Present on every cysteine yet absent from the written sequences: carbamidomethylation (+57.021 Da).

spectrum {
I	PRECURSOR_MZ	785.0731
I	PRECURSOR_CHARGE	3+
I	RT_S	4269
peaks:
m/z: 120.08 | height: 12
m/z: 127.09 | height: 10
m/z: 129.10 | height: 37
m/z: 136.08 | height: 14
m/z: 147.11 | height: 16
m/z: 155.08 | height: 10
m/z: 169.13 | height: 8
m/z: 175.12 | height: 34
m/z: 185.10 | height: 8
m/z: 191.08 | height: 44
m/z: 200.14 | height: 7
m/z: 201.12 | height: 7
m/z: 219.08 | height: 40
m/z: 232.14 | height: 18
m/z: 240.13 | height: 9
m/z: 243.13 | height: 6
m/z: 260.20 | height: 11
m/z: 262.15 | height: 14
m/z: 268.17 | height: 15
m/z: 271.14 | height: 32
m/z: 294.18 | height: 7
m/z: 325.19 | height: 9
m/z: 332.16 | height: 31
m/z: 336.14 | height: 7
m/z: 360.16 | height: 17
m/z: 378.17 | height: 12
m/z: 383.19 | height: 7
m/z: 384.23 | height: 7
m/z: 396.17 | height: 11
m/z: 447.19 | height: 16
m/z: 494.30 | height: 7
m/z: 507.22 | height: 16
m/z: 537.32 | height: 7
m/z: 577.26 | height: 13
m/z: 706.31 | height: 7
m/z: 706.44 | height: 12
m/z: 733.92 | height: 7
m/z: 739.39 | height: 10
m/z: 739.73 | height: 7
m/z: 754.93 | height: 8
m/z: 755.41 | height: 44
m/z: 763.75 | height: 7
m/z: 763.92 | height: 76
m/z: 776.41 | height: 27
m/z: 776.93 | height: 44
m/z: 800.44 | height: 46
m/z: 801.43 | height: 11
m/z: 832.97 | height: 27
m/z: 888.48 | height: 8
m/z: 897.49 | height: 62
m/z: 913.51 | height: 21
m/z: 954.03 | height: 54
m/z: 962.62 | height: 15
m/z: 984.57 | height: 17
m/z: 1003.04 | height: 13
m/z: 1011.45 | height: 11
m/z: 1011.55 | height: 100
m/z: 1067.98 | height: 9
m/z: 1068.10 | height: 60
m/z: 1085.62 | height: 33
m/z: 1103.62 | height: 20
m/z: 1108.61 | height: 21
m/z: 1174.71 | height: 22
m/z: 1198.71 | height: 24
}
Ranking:
  M(+15.99)ALDIEIATYRKLLEGEESR	0.99
Mods: oxidation on M1 | Elemental formula: C101H169N27O35S | Bond coverage: 7 of 19
Explained peaks:
ion	m/z
Imm-Y	136.08
b(2)-CH4SO+	155.08
y(1)+	175.12
a(2)+	191.08
b(2)+	219.08
y(2)+	262.15
b(3)-CH4SO+	268.17
b(3)+	332.16
b(4)-CH4SO+	383.19
b(4)+	447.19
y(5)+	577.26
y(13)++	776.41

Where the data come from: Sample: Homo sapiens. The sample: clinical group: histologically normal; time: fetal; material: gut; extract: basic reversed-phase peptide fractionation; method: basic reversed-phase fractionation, LTQ Orbitrap Elite; fraction: 14. Proteins were subjected to digestion with trypsin. Fragmentation technique: HCD.